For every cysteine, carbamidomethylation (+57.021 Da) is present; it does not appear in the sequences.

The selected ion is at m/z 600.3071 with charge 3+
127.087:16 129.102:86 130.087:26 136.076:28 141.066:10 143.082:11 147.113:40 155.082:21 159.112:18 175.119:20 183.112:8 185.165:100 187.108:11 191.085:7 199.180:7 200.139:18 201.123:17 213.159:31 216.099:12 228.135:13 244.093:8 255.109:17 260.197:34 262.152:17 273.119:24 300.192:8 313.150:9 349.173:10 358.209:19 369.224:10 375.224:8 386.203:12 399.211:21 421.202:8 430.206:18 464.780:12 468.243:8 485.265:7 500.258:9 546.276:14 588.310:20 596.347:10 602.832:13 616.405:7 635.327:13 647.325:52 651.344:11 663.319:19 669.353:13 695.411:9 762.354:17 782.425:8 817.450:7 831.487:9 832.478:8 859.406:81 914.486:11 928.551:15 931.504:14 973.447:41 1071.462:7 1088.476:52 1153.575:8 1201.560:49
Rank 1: IVGTNILDNPDTFHSR
Posterior probability: 0.99
Calculated monoisotopic mass: 1797.9010 Da
Error: -0.8 ppm
Measured neutral mass: 1797.899 Da
Fragment matches: 175.119 y1; 262.152 y2; 399.211 y3; 546.276 y4; 647.325 y5; 762.354 y6; 859.406 y7; 430.206 y7^2; 973.447 y8; 1088.476 y9; 1201.560 y10; 213.159 b2; 421.202 y7-H2O^2; 468.243 b5-NH3; 185.165 a2; 200.139 internal-NI-CO; 216.099 internal-TN; 228.135 internal-NI; 255.109 internal-GTN-H2O; 273.119 internal-GTN; 386.203 internal-GTNI

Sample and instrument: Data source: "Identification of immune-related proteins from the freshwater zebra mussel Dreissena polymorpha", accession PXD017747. Sample organism: Dreissena polymorpha. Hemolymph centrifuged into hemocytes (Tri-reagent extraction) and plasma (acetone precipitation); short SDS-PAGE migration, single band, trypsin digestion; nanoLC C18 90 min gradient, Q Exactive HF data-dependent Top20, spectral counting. Proteolysis: trypsin. Acquisition was done on Q Exactive HF.